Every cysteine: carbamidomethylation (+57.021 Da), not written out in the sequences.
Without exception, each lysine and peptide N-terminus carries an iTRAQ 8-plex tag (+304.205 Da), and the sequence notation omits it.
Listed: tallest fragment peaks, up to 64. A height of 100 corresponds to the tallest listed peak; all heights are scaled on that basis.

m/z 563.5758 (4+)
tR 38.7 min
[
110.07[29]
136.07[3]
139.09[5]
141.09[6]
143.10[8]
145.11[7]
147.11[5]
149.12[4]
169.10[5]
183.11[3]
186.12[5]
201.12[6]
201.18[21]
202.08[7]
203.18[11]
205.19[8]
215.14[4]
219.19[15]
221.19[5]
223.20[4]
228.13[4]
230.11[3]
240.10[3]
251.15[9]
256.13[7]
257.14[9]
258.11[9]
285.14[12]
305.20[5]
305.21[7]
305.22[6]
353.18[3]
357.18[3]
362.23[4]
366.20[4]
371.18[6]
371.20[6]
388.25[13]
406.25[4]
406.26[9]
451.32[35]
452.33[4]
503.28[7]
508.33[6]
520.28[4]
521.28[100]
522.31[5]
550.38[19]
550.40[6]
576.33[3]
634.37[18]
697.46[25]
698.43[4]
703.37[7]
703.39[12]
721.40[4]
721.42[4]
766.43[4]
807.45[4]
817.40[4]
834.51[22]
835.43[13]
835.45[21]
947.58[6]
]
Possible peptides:
* TDLSNVQELLHFVK (99%)
PTMs: only the fixed ones; Calculated monoisotopic mass: 2250.2833 Da; Precursor mass error: -4.1 ppm; Explained intensity: 61%; Bonds covered: 10 of 13
Identified fragments: 110.07 = immonium H; 183.11 = int(LS-H2O); 201.12 = int(LS); 202.08 = int(SN); 228.13 = int(VQ); 230.11 = int(QE-CO); 240.10 = int(QE-H2O); 251.15 = int(LH); 257.14 = int(HF-CO); 258.11 = int(QE); 285.14 = int(HF); 357.18 = int(VQE); 406.26 = b1; 451.32 = y1; 503.28 = b2-H2O; 521.28 = b2; 550.38 = y2; 634.37 = b3; 697.46 = y3; 703.39 = b4-H2O; 721.40 = b4; 807.45 = a5; 834.51 = y4; 835.45 = b5; 947.58 = y5

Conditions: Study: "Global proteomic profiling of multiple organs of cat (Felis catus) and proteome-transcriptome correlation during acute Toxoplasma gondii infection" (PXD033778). This one is from Felis catus. The sample: time: 7 days post-infection. Proteins were cut into peptides with trypsin. The experiment used TripleTOF 5600 as its mass spectrometer.